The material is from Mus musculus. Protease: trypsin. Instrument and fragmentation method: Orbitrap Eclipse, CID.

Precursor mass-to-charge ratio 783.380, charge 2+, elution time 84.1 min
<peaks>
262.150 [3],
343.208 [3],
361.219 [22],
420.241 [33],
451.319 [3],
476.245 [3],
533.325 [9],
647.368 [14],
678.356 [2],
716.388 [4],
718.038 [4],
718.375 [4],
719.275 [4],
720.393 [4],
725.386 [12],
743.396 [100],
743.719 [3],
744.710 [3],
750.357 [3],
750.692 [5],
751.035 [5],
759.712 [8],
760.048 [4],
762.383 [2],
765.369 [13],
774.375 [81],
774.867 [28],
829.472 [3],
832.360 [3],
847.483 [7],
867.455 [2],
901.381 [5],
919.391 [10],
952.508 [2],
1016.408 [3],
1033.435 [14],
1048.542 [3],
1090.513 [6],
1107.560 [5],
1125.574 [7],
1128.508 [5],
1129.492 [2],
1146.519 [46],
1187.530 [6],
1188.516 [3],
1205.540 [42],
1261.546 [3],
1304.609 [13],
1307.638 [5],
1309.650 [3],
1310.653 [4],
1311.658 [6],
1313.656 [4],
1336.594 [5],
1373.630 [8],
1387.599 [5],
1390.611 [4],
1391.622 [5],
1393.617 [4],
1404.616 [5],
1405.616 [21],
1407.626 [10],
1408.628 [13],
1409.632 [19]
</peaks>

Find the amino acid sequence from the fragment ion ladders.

Precursor at m/z 783.380 and 2+, hence neutral mass 1564.745 Da.

Reading from the C-terminal end, the y series starts at water plus a proton (19.018):
y2 262.150: +243.132 = perhaps R + S (order unknown)
y3 361.219: +99.069 = V
y4 476.245: +115.026 = D
y5 719.275: +243.030 = Y(+79.97)
y6 832.360: +113.085 = L/I
y7 919.391: +87.031 = S
y8 1033.435: +114.044 = N
y9 1146.519: +113.084 = L/I
Delta mass, final y ion to intact peptide (MH+): 419.23 = D with the terminal +304.21

b series, reading in from the N-terminus, initial value a proton (1.007):
b1 420.241: +419.234 = D with the terminal +304.21
b2 533.325: +113.084 = L/I
b3 647.368: +114.043 = N
b5 847.483: +200.115 = perhaps L/I + S, or T + V (order unknown)
b6 1090.513: +243.030 = Y(+79.97)
b7 1205.540: +115.027 = D
b8 1304.609: +99.069 = V
Subtracting water and the last b ion from MH+: 243.13 = perhaps R + S (order unknown)

Reading, N- to C-terminus: (+304.21)-DLNSLY(+79.97)DV[243.132 Da] (unresolved stretches are given as masses). Any L could be I.

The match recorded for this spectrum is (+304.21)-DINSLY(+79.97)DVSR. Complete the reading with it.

SR weighs 243.133, for the gap of 243.132.
Calculated mass 1564.746 Da; observed 1564.745 Da.

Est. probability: 99%
Annotated peaks:
mz,ion
774.375,precursor-18^2
1146.519,y9
1205.540,b7
420.241,b1
774.867,precursor-17^2
361.219,y3
1033.435,y8
647.368,b3
1304.609,b8
919.391,y7
533.325,b2
1373.630,b9-18
847.483,b5
1187.530,b7-18
1090.513,b6
1128.508,y9-18
901.381,y7-18
719.275,y5
716.388,b4-18
832.360,y6
1016.408,y8-17
829.472,b5-18
1188.516,b7-17
343.208,y3-18
262.150,y2
476.245,y4
1129.492,y9-17